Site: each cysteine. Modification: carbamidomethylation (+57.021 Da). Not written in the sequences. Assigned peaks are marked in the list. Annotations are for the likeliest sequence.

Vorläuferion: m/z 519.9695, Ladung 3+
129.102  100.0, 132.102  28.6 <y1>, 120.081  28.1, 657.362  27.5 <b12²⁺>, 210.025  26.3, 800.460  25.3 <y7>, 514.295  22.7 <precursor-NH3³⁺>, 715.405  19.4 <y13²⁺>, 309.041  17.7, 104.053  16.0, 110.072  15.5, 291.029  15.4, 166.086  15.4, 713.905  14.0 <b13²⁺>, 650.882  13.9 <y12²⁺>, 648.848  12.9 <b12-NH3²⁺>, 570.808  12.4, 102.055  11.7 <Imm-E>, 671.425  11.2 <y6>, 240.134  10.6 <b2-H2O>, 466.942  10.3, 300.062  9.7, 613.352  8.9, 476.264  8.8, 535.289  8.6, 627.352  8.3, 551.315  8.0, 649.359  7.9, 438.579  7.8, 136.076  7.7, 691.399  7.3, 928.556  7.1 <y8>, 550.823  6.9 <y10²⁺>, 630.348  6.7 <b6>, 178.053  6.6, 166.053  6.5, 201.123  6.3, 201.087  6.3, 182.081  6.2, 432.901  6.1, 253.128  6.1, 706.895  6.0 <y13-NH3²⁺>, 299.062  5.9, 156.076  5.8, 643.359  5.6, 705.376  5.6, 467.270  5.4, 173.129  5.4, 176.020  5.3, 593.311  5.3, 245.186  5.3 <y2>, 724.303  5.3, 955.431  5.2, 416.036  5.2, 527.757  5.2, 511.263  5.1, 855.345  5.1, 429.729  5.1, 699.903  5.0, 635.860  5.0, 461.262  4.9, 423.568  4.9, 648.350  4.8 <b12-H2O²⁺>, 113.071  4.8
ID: KESLTAKEQRAAIL
Probability correct: 99%
PTMs: none
Molecular formula: C67H120N20O22
Calculated monoisotopic mass: 1556.8886 Da
Precursor mass error: -1.2 ppm
Explained intensity: 32%
Bonds covered: 8 of 13
Neutral mass: 1556.887 Da

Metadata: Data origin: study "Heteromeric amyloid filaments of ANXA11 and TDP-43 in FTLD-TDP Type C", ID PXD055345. The analysed material came from Homo sapiens. Experimental condition: material: prefrontal cortex, sarkosyl-insoluble filament extract; clinical group: FTLD-TDP type C; extract: sarkosyl-insoluble, chymotrypsin digest; fraction: 2. The proteins had been digested by chymotrypsin. Fragmentation was carried out by HCD, with Q Exactive Plus as the instrument.